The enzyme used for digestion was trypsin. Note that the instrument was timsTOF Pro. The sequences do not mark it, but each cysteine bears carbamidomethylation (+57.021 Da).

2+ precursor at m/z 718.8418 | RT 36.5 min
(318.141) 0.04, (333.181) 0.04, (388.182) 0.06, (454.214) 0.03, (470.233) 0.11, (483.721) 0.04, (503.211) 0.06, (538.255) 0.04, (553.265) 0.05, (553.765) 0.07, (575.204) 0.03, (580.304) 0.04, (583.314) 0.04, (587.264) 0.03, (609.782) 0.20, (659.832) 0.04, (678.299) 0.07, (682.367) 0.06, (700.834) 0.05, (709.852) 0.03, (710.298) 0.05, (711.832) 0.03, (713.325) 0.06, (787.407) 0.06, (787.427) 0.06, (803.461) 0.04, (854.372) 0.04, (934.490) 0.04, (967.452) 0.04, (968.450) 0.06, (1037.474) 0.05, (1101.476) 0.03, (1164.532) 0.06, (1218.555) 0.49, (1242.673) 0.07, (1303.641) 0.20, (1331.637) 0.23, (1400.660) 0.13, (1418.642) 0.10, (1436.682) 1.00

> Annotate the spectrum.
333.181 (y3); 388.182 (b4); 470.233 (y4); 503.211 (b5); 583.314 (y5); 609.782 (b11++); 787.407 (y7); 854.372 (b8); 967.452 (b9); 1164.532 (y10); 1218.555 (b11); 1303.641 (a12); 1331.637 (b12); 1436.682 (precursor)

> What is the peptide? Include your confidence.
GSKDDFGFIHNLS
ID confidence: very strong, 99%

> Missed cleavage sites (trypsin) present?
Cleavage did not occur after K3; the total is 1.

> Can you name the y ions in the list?
y3, y4, y5, y7 and y10.

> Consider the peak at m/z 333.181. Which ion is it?
Ion: y3. m/z: 333.181. Corresponds to the last 3 residues (NLS), charge 1+.